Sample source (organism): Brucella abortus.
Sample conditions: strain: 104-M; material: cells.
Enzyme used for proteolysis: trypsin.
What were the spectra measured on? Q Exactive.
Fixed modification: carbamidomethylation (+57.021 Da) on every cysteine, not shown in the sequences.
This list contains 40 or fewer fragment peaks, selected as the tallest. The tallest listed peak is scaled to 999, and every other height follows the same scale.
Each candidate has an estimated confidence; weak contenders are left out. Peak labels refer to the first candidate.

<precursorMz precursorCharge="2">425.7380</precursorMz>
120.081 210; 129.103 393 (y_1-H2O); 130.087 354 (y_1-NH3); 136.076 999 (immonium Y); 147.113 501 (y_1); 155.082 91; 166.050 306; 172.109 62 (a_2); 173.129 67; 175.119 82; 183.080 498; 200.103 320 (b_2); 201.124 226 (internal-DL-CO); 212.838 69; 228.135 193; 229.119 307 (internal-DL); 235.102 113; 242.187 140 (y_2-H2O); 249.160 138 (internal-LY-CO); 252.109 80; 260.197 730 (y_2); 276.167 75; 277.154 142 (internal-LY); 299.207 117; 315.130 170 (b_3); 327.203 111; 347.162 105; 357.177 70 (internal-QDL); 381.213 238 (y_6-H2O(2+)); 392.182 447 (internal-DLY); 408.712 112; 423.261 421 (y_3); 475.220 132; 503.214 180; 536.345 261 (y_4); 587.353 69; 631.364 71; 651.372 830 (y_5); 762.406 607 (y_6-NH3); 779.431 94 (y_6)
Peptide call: AQDLYLK
Conf.: 0.99
Elemental formula: C39H63N9O12 | Theoretical neutral mass: 849.4596 Da | Precursor mass error: +2.1 ppm | Bonds covered: 6 of 6 | Protein's organism: Brucella abortus | Measured neutral mass: 849.461 Da